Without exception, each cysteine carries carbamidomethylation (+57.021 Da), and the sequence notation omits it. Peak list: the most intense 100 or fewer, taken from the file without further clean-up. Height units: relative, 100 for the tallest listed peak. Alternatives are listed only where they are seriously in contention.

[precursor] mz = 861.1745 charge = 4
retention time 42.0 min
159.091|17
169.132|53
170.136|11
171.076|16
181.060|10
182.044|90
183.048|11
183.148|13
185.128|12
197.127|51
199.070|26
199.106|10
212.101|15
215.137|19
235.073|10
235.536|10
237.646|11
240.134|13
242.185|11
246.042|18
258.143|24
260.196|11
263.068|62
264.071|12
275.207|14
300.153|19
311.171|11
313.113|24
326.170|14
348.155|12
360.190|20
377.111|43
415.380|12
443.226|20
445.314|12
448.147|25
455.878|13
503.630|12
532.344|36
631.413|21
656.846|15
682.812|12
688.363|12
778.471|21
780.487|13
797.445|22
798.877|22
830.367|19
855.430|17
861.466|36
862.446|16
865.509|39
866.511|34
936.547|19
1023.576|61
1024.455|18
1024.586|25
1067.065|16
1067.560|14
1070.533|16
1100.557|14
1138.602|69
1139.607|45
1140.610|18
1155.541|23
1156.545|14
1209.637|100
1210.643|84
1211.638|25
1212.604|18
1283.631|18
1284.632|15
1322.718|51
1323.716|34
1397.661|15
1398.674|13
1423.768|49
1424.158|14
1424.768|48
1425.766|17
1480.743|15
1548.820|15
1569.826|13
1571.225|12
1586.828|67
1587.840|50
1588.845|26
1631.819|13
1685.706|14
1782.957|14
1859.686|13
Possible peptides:
1) DM(ox)NAGSVHTLIM(ox)SGVNPVYTLADSASFVSGLKK (near certain, 99%)
Monoisotopic mass: 3440.6956 Da | Matched intensity: 69% | Bond coverage: 18 of 32 | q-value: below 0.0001 | Protein match: 4Fe-4S ferredoxin, iron-sulfur binding domain protein (Fjoh_1635, A5FJF2) | Protein positions: 395-427 | Order taken from the database: D1-M2, G5-I11, M12-N16, P17-V18, G30-L31
Labelled peaks: y12 (1209.637), y12+i (1210.643), y11 (1138.602), y15 (1586.828), b2 (263.068), y10 (1023.576), internal PV-CO (169.132), internal PV (197.127), y13 (1322.718), y15+i (1587.840), y14 (1423.768), y14+i (1424.768), y11+i (1139.607), b3 (377.111), y8 (865.509), y5 (532.344), y8+i (866.511), y13+i (1323.716), y15+2i (1588.845), b2-CH4SO (199.070), y12+2i (1211.638), y10+i (1024.586), b4 (448.147), internal SGL (258.143), b3-CH4SO (313.113), b11 (1155.541), y6 (631.413), y7 (778.471), internal PVY (360.190), b16²⁺ (830.367), y9 (936.547), internal LAD (300.153), internal TL (215.137), b10-H2O (1024.455), y11+2i (1140.610), y14+2i (1425.766), internal NP (212.101), b11+i (1156.545), y2 (275.207), y17 (1782.957), internal SGL-H2O (240.134), y15-NH3 (1569.826), internal IM(ox)S (348.155), b2+i (264.071), y4 (445.314), internal LA (185.128), internal LK (242.185), internal VNP (311.171), internal PV-CO+i (170.136), a2 (235.073)

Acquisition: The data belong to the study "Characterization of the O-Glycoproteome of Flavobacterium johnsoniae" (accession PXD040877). Sample: Flavobacterium johnsoniae UW101. Protease: trypsin. Spectrometer: Orbitrap Fusion Lumos.